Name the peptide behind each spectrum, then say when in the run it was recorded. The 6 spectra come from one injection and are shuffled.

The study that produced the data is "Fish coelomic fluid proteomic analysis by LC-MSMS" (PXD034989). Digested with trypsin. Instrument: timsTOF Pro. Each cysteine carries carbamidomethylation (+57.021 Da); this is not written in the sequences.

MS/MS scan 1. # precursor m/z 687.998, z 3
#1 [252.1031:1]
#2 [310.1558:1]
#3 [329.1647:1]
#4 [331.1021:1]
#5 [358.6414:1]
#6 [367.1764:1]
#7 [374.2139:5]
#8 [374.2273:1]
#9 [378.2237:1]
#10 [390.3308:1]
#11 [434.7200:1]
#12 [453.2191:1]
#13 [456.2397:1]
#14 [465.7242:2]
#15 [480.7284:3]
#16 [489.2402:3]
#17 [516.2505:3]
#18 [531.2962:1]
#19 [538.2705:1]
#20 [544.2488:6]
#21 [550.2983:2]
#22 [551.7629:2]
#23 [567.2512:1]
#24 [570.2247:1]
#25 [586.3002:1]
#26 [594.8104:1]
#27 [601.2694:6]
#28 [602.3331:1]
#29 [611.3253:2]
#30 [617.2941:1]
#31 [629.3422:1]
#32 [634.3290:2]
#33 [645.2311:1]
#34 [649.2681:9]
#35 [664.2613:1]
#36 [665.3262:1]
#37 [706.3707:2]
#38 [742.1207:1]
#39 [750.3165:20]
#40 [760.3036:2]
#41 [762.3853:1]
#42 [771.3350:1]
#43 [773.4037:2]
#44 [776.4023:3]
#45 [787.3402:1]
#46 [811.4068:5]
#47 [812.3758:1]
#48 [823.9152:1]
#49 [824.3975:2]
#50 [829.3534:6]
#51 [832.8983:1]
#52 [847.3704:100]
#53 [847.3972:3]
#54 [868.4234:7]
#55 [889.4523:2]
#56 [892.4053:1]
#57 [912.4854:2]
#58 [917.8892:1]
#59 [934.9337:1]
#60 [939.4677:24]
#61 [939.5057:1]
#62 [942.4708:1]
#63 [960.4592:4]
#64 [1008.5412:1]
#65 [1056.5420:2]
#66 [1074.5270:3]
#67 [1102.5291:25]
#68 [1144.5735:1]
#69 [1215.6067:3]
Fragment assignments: 374.2139 -> y4; 489.2402 -> y5; 649.2681 -> y6; 750.3165 -> y7; 847.3704 -> y8; 960.4592 -> y9; 480.7284 -> y9^2; 544.2488 -> b5; 601.2694 -> b6; 811.4068 -> b8; 868.4234 -> b9; 434.7200 -> b9^2; 939.4677 -> b10; 1102.5291 -> b11; 551.7629 -> b11^2; 1215.6067 -> b12; 829.3534 -> y8-18; 617.2941 -> y12-18^2; 516.2505 -> a5; 1074.5270 -> a11
Possible peptides:
* YAATHGPIGAYIPTCDAAGR: 0.99
Elution time: 49.2 minutes

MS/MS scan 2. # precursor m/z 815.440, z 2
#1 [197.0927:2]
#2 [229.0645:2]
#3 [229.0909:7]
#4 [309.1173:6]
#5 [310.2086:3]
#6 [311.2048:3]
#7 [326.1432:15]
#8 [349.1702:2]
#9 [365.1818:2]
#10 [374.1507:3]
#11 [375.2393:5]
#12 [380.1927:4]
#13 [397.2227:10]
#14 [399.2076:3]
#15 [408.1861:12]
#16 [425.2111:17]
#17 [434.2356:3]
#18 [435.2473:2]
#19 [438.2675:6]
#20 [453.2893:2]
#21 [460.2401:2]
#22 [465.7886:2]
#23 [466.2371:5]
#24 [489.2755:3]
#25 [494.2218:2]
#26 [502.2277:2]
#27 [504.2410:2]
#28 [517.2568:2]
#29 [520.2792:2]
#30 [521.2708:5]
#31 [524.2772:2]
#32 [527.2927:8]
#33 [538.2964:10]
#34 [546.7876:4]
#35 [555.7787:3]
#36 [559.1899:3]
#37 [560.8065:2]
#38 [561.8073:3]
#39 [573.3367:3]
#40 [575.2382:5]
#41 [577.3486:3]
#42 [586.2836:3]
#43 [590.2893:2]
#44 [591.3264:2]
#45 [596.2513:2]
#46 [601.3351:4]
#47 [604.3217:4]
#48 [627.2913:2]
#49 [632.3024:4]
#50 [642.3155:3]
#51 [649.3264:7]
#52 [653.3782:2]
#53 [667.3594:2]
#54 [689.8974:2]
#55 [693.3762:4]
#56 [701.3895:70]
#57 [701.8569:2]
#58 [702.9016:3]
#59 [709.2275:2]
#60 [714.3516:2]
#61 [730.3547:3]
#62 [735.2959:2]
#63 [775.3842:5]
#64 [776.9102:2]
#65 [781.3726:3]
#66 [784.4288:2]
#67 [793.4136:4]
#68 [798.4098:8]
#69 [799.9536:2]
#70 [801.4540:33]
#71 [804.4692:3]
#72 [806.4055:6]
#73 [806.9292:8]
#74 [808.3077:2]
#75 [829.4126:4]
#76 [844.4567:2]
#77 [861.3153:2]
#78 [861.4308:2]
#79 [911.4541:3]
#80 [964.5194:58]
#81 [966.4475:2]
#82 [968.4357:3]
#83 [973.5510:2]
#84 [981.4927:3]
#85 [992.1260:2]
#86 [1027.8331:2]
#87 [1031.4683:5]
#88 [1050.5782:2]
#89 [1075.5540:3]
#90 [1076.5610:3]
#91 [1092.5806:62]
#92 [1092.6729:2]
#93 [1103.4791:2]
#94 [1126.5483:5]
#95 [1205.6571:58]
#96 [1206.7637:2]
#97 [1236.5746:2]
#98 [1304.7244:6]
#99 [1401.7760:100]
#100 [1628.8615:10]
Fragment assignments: 375.2393 -> y3; 489.2755 -> y4; 801.4540 -> y7; 964.5194 -> y8; 1092.5806 -> y9; 546.7876 -> y9^2; 1205.6571 -> y10; 1304.7244 -> y11; 1401.7760 -> y12; 701.3895 -> y12^2; 229.0909 -> b2; 326.1432 -> b3; 425.2111 -> b4; 538.2964 -> b5; 829.4126 -> b7; 586.2836 -> y5-17; 784.4288 -> y7-17; 1075.5540 -> y9-17; 309.1173 -> b3-17; 408.1861 -> b4-17; 520.2792 -> b5-18; 521.2708 -> b5-17; 649.3264 -> b6-17; 911.4541 -> b8-17; 806.9292 -> parent-17^2; 310.2086 -> internal PVL; 438.2675 -> internal PVLQ; 601.3351 -> internal PVLQY; 1076.5610 -> y9-17 isotope
Possible peptides:
* NNPVLQYVVNNSLR: 0.99
Elution time: 73.2 minutes

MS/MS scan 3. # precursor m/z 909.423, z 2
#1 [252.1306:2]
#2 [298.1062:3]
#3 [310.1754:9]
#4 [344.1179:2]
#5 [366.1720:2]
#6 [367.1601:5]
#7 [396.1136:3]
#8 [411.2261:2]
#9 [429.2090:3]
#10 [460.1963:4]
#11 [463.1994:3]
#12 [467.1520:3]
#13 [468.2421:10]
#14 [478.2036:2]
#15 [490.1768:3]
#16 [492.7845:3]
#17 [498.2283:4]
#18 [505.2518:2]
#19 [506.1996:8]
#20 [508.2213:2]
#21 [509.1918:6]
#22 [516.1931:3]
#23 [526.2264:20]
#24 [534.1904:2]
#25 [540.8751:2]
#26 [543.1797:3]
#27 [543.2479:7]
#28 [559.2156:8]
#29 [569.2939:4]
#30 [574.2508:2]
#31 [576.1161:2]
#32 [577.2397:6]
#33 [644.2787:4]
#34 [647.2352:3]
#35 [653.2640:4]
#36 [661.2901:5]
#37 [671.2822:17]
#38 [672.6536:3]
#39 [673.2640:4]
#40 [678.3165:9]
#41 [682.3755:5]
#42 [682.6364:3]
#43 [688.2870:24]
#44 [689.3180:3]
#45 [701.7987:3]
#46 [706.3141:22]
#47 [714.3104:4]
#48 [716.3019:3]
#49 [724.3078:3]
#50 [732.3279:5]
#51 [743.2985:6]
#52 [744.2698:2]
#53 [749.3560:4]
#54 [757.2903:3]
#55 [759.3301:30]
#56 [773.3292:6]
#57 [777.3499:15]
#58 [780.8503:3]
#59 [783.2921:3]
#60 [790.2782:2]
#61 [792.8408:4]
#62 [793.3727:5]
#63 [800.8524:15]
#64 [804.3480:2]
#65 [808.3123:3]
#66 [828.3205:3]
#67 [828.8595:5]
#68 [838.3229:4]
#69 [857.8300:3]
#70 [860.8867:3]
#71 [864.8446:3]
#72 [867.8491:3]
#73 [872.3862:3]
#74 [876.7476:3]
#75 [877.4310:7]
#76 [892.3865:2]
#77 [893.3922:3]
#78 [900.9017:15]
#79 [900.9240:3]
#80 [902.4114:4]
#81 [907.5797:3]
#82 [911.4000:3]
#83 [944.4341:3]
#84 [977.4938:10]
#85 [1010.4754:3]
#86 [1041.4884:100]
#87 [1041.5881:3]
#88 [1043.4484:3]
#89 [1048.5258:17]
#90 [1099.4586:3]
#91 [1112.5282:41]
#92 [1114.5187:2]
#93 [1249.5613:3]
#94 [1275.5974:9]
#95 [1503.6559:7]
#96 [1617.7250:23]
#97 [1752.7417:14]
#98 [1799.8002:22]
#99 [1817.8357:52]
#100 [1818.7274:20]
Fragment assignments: 310.1754 -> y2; 411.2261 -> y3; 468.2421 -> y4; 569.2939 -> y5; 682.3755 -> y6; 944.4341 -> y8; 1041.4884 -> y9; 1112.5282 -> y10; 1275.5974 -> y11; 1503.6559 -> y13; 780.8503 -> y14^2; 1617.7250 -> y15; 429.2090 -> b5; 543.2479 -> b6; 706.3141 -> b7; 777.3499 -> b8; 1249.5613 -> b12; 977.4938 -> y9-64; 1048.5258 -> y10-64; 800.8524 -> y15-17^2; 526.2264 -> b6-17; 759.3301 -> b8-18; 678.3165 -> a7; 749.3560 -> a8; 900.9017 -> parent-17^2; 1817.8357 -> parent; 574.2508 -> internal PM[Oxidation]DIT
Possible peptides:
* SIGGNNYAPM[Oxidation]DITGTYK: 0.99
Elution time: 46.8 minutes

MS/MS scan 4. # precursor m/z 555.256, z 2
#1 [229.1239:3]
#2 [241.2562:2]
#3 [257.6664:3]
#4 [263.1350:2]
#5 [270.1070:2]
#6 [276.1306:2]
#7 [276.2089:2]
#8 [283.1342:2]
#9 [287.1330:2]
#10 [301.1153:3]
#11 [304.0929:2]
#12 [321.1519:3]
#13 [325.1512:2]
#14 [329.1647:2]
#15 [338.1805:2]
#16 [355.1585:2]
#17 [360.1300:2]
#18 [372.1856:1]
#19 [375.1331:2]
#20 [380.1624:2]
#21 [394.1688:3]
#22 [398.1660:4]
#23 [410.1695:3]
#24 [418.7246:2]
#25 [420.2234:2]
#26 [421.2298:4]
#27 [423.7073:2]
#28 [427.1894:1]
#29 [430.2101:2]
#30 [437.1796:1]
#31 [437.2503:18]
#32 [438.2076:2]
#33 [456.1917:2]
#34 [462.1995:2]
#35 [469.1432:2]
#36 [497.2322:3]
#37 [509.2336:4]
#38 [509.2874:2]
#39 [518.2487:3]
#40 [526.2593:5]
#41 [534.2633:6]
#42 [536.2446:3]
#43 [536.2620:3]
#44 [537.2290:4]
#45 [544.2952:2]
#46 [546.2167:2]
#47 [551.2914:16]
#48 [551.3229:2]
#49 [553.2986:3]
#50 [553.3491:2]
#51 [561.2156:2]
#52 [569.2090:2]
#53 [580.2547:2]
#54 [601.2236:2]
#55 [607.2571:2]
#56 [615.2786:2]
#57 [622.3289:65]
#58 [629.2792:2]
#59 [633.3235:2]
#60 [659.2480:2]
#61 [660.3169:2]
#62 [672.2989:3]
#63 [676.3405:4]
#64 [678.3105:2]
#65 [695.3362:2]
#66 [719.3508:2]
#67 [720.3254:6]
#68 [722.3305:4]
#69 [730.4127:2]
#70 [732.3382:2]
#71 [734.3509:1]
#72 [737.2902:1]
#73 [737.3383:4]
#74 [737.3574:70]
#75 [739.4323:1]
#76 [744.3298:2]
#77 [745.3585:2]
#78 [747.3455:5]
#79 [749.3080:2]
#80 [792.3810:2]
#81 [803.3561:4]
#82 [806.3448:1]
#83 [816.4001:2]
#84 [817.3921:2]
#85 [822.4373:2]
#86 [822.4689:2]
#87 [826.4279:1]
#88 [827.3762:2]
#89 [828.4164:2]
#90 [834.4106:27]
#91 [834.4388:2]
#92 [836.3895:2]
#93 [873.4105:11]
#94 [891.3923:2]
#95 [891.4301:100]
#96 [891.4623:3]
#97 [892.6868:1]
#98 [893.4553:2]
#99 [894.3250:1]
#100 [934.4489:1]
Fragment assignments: 338.1805 -> y2; 437.2503 -> y3; 551.2914 -> y4; 622.3289 -> y5; 737.3574 -> y6; 834.4106 -> y7; 891.4301 -> y8; 321.1519 -> y2-17; 420.2234 -> y3-17; 534.2633 -> y4-17; 719.3508 -> y6-18; 720.3254 -> y6-17; 816.4001 -> y7-18; 817.3921 -> y7-17; 873.4105 -> y8-18; 270.1070 -> internal GPD; 301.1153 -> internal DAN; 398.1660 -> internal PDAN; 497.2322 -> internal PDANV
Possible peptides:
* SMGPDANVYR: 0.99
Elution time: 24.9 minutes

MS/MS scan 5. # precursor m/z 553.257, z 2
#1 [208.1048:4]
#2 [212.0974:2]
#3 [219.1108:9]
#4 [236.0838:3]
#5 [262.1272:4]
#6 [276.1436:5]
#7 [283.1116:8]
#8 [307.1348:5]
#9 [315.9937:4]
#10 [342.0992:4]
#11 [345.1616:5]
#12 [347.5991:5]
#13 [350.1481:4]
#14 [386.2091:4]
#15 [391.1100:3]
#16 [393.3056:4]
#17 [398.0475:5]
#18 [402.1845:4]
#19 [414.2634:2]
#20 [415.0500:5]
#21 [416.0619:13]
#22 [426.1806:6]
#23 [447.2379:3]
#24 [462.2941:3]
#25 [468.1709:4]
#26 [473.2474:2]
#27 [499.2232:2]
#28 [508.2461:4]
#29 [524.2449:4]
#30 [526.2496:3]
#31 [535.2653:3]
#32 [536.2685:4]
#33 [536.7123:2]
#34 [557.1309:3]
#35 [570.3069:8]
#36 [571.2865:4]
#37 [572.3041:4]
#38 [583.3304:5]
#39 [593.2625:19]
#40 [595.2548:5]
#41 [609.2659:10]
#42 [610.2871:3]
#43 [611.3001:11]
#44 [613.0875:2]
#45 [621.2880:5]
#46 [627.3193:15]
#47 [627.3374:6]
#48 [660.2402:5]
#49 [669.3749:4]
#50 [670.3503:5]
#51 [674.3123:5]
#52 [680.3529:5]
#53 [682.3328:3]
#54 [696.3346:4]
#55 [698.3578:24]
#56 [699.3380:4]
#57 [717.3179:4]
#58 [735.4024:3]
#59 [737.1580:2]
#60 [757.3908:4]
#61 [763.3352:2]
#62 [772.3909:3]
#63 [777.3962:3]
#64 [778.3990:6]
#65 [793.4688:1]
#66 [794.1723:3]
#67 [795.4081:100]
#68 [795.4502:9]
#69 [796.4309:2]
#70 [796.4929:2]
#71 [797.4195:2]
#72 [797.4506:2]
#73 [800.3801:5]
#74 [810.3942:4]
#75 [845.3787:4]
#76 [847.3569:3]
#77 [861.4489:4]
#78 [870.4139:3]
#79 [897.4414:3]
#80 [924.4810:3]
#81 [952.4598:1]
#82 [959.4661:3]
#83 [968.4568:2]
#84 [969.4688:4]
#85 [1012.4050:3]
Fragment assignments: 473.2474 -> y4; 570.3069 -> y5; 627.3193 -> y6; 698.3578 -> y7; 795.4081 -> y8; 610.2871 -> y6-17; 680.3529 -> y7-18; 777.3962 -> y8-18; 283.1116 -> a2; 524.2449 -> internal PAGPNS
Possible peptides:
* M[Oxidation]YPAGPNSPR: 0.99
Elution time: 12.3 minutes

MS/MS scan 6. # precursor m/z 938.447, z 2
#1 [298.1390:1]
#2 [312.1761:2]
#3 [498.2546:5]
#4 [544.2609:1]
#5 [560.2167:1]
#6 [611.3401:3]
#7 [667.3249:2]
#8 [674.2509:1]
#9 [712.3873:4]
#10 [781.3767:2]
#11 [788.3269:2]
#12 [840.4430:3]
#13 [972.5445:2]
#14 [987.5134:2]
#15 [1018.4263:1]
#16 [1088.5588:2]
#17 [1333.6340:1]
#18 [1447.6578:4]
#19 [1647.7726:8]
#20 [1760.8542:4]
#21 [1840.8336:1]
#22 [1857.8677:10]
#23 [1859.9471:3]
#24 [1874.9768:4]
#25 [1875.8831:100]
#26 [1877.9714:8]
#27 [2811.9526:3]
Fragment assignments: 312.1761 -> y2; 498.2546 -> y3; 611.3401 -> y4; 712.3873 -> y5; 840.4430 -> y6; 987.5134 -> y7; 1088.5588 -> y8; 1447.6578 -> y11; 1647.7726 -> y13; 1760.8542 -> y14; 544.2609 -> b5; 788.3269 -> b7; 298.1390 -> b3-18; 1018.4263 -> b9-18; 1875.8831 -> parent
Possible peptides:
* DLSLDDETFQTLWHR: 0.99
Elution time: 80.0 minutes